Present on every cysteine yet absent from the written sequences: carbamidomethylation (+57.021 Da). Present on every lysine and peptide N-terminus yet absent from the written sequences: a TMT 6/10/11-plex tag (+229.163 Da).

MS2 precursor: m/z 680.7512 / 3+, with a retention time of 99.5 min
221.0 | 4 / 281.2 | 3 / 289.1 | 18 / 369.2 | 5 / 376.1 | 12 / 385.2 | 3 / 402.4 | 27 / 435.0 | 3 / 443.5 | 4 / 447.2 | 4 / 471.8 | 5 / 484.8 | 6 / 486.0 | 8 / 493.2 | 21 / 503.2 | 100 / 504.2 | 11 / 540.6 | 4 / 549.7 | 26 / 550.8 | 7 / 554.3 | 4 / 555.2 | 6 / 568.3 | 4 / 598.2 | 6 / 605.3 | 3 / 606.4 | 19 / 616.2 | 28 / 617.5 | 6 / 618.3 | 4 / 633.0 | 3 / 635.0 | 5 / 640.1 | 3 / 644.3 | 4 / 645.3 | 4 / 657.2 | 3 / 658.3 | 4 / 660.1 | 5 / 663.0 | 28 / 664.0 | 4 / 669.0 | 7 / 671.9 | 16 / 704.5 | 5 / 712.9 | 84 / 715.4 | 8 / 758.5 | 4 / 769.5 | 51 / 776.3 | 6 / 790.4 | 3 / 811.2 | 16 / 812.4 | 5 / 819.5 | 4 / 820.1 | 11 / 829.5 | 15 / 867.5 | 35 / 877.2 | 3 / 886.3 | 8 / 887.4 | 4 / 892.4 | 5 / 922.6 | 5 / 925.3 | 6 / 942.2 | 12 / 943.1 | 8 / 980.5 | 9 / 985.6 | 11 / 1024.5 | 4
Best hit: GLSGLTQVLLNVLTLNR
Estimated confidence: very strong
Monoisotopic mass: 2039.2306 Da
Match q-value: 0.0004
Organism: Homo sapiens
Assigned peaks: 289.1 (y2) | 402.4 (y3) | 503.2 (y4) | 616.2 (y5) | 715.4 (y6) | 829.5 (y7) | 471.8 (y8(2+)) | 758.5 (b6) | 886.3 (b7) | 985.6 (b8) | 493.2 (b8(2+)) | 549.7 (b9(2+)) | 606.4 (b10(2+)) | 712.9 (b12(2+)) | 769.5 (b13(2+)) | 820.1 (b14(2+)) | 867.5 (b15-H2O(2+)) | 504.2 (y4+i) | 887.4 (b7+i)

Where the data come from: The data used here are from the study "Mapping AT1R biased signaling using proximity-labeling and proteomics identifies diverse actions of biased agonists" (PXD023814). Sample origin: Homo sapiens. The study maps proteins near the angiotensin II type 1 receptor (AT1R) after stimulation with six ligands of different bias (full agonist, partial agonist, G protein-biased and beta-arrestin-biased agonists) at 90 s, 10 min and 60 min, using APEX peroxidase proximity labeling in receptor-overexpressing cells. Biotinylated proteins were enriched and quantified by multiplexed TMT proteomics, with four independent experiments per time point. Sample details: material: cells (streptavidin-enriched proximity-labeled proteins); genotype: doxycycline-inducible AT1R-APEX overexpression; extract: biotin-streptavidin enrichment; method: TMT multiplexed labeling, Orbitrap. The protein sample was treated with trypsin for digestion. Fragmentation | CID. Expect fragment mass errors of up to 0.5 m/z.